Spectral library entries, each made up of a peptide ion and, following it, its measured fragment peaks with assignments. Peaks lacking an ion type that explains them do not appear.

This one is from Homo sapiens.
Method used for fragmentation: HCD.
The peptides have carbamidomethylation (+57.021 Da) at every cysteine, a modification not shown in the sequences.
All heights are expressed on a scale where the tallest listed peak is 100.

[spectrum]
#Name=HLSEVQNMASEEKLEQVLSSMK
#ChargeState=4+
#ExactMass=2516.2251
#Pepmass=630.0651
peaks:
789.909 100 (y14++);
808.397 88 (b7);
754.388 83 (y13++);
566.296 69 (b5);
467.228 52 (b4);
694.352 50 (b6);
921.477 36 (y8);
129.103 36 (y1-H2O);
452.217 34 (y4);
404.702 31 (b7++);
1034.554 30 (y9);
251.150 27 (b2);
912.456 25 (y16++);
855.432 24 (y15++);
565.303 24 (y5);
646.351 22 (y11++);
110.072 19 (imm H);
792.418 19 (y7);
780.901 16 (y14-H2O++);
548.284 15 (b5-H2O);
538.300 15 (a5);
147.114 15 (y1);
347.680 14 (b6++);
710.875 13 (y12++);
278.154 13 (y2);
1162.654 13 (y10);
581.834 11 (y10++);
904.442 10 (y8-NH3);
201.124 10 (int(LS));
243.110 7 (int(QN));
664.367 7 (y6);
470.221 7 (b8++);
217.083 6 (int(SE));
228.135 6 (int(VQ));
283.651 6 (b5++);
365.188 6 (y3);
939.434 6 (b8);
130.087 5 (y1-NH3);
745.392 5 (y13-H2O++);
223.156 5 (a2);
745.881 5 (y13-NH3++);
449.217 5 (b4-H2O);
229.119 4 (int(EV))
Probability: 0.99

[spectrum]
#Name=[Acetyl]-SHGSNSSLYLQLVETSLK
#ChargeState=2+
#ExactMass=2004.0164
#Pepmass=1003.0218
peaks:
267.111 100 (b2);
577.323 93 (y5);
994.514 87 (p-NH3++);
938.501 83 (y17++);
975.423 80 (b9);
324.132 73 (b3);
448.280 71 (y4);
110.072 65 (imm H);
1193.687 62 (y10);
676.392 59 (y6);
249.100 58 (b2-H2O);
1216.569 56 (b11);
1030.621 55 (y9);
994.019 54 (p-H2O++);
794.349 53 (b8-H2O);
789.477 51 (y7);
812.358 50 (b8);
665.330 49 (b12++);
411.165 47 (b4);
1088.510 47 (b10);
525.209 43 (b5);
917.536 43 (y8);
1738.934 43 (y16);
612.241 41 (b6);
347.231 40 (y3);
681.264 37 (b7-H2O);
1329.653 34 (b12);
1393.806 31 (y12);
544.758 31 (b10++);
147.114 31 (y1);
1428.724 30 (b13);
1480.839 29 (y13);
1306.776 26 (y11);
260.199 24 (y2);
699.274 23 (b7);
594.231 21 (b6-H2O);
507.199 21 (b5-H2O);
1681.914 21 (y15);
1594.885 20 (y14);
608.788 19 (b11++);
714.864 19 (b13++);
129.103 18 (y1-H2O);
929.497 17 (y17-H2O++);
559.312 16 (y5-H2O);
239.115 15 (a2);
242.152 15 (int(LQ));
900.514 14 (y8-NH3);
195.090 14 (int(HG));
130.087 14 (y1-NH3);
1557.765 13 (b14);
488.214 12 (b9++);
947.430 11 (a9);
784.360 11 (a8);
383.169 10 (a4);
958.404 10 (b9-NH3);
393.155 10 (b4-H2O);
405.216 9 (int(YLQ))
Probability: 0.99